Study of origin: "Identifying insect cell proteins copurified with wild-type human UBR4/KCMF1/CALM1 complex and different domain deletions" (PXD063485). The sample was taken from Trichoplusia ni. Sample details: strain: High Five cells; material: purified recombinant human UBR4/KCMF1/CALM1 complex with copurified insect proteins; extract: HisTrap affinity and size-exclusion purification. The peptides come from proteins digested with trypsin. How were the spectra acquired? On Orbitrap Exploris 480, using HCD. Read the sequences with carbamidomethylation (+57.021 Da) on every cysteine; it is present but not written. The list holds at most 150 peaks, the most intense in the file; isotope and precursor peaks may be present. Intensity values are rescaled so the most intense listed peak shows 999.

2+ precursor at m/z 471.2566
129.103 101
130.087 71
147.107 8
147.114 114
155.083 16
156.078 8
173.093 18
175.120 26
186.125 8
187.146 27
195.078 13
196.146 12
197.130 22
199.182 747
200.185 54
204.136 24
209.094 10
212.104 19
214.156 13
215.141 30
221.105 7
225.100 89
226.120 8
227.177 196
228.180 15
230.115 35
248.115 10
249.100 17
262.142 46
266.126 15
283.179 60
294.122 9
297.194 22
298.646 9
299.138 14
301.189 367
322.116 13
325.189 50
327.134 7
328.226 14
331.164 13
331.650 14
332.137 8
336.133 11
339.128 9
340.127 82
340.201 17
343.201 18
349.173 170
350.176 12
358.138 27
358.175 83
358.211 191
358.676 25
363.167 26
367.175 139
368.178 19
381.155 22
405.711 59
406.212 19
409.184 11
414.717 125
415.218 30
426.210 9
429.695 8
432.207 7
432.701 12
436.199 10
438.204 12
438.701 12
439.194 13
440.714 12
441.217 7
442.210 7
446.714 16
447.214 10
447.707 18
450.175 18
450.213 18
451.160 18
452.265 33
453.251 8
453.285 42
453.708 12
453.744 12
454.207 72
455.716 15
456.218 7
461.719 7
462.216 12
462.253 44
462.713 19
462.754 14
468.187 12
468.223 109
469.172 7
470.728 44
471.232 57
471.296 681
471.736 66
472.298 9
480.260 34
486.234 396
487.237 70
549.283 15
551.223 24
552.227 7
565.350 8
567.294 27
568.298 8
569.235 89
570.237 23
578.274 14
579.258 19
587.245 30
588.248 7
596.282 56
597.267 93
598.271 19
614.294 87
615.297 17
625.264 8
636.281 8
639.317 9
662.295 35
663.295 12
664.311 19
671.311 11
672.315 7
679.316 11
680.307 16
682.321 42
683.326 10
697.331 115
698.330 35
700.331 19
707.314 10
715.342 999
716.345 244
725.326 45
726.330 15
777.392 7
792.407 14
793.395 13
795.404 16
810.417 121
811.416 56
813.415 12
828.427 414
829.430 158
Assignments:
y6	715.342
a2	199.182
y7	828.427
y4	486.234
y6 isotope	716.345
b2	227.177
y3	349.173
y7 isotope	829.430
internal TQH	367.175
y7^2	414.717
y7-18	810.417
y6-18	697.331
y1	147.114
y4-18	468.223
y1-18	129.103
y5-17	597.267
internal HS	225.100
y5	614.294
y6^2	358.175
internal HSD	340.127
internal TQHS	454.207
y1-17	130.087
y4 isotope	487.237
y7-18^2	405.711
y5-18	596.282
y7-18 isotope	811.416
a2 isotope	200.185
internal LTQ-18	325.189
y2	262.142
precursor-18^2	462.253
y6-18 isotope	698.330
internal TQ	230.115
internal LTQH	480.260
y7^2 isotope	415.218
internal LT	215.141
internal LT-28	187.146
y6^2 isotope	358.676
internal LT-18	197.130
y5-17 isotope	598.271
y7-18^2 isotope	406.212
internal TQH isotope	368.178
internal TQ-18	212.104
internal LTQ	343.201
y5 isotope	615.297
b7	795.404
internal QH	266.126
b2 isotope	228.180
precursor-18^2 isotope	462.754
b3	328.226
y5-17^2	299.138
y3-18	331.164
internal HSD-18	322.116
internal QHSD	468.187
y3 isotope	350.176
y5-18^2	298.646
b7-18	777.392
Assignment: ILTQHSDK, probability 0.99
PTMs: none; Calculated monoisotopic mass: 940.4978 Da; Error: +0.9 ppm; Share of listed intensity explained: 67%; Backbone bonds with an ion: 7 of 7; Protein match: RuvB-like helicase (LOC113495045, A0A7E5VM91); Position in protein: 446-453; Organism: Trichoplusia ni; Precursor neutral mass: 940.499 Da; Order taken from the database: none